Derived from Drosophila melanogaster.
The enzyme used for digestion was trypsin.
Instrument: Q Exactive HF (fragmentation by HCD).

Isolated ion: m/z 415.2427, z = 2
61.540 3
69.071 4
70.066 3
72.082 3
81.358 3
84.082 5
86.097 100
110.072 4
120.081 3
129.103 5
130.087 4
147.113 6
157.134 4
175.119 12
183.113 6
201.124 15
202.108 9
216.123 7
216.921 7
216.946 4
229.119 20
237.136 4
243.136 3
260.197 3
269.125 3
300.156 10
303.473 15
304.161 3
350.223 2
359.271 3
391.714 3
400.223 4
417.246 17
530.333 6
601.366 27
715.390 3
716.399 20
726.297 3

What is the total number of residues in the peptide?
It contains 7 residues.

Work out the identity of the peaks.
y1+ +R at 175.119; y2+ +E at 304.161; y3+ +I at 417.246; y4+ +I at 530.333; y5+ +A at 601.366; y6+ +D at 716.399; b2+ +ID at 229.119; b3+ +A at 300.156; y3-NH3+ at 400.223; a2+ at 201.124; IE internal at 243.136; imm L/I at 86.097

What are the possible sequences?
1. IDAIIER: 99%

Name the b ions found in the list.
b2 and b3.